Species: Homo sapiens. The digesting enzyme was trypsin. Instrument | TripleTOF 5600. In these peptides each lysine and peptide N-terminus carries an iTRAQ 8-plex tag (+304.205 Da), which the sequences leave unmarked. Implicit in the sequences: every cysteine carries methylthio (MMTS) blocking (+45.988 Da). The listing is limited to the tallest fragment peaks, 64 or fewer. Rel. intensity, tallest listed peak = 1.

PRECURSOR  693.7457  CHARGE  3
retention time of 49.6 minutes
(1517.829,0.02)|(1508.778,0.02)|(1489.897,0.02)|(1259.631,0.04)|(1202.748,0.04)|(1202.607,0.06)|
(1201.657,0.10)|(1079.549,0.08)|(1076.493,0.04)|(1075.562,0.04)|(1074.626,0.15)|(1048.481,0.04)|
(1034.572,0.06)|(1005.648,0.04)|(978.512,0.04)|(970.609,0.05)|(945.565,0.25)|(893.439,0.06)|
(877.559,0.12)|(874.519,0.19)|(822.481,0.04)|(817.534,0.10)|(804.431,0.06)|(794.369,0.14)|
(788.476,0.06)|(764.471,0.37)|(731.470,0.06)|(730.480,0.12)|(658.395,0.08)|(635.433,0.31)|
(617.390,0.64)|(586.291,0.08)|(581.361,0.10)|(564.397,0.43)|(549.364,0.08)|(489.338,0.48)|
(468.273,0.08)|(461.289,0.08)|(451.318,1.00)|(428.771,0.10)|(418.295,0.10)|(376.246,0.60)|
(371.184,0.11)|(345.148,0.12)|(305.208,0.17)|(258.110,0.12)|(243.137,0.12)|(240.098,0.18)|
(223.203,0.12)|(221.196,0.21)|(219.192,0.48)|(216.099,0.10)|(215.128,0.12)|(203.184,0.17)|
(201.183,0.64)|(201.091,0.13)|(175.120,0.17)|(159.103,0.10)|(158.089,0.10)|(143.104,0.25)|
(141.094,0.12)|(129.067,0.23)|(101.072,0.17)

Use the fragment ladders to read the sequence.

Precursor m/z 693.7457 at 3+ works out to 2078.215 Da neutral mass.

For the y series, read from the C-terminus and start from water plus a proton (19.018):
y1 451.318: +432.300 = K(+304.21)
y2 564.397: +113.079 = L/I
y3 635.433: +71.036 = A
y4 764.471: +129.038 = E
y5 877.559: +113.088 = L/I
Final y -> MH+: 1201.66 = a gap that this step does not resolve

In the b series, reading runs from the N-terminus and begins at a proton (1.007):
b1 376.246: +375.239 = A with the terminal +304.21
b2 489.338: +113.092 = L/I
b3 617.390: +128.052 = Q
b4 730.480: +113.090 = L/I
b6 874.519: +144.039 = a gap that could be G + S
b7 945.565: +71.046 = A
b8 1074.626: +129.061 = E

b 1074.626 plus y 877.559 differs from the neutral mass plus two protons by 128.04 = Q

Putting the steps together: ALQL(144.039 Da)AEQLEALK. This is not a full sequence. Leu and Ile weigh the same, so both are written L.

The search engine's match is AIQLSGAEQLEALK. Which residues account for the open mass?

SG weighs 144.053, for the gap of 144.039.
Whole peptide: calculated 2078.220 Da, measured 2078.215.

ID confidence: 99%
Fragment matches:
ion	m/z
imm Q	101.072
tag ion	305.208
b1	376.246
y1	451.318
b2	489.338
y2	564.397
b3	617.390
y3	635.433
b4	730.480
y4	764.471
b6	874.519
y5	877.559
b7	945.565
b8	1074.626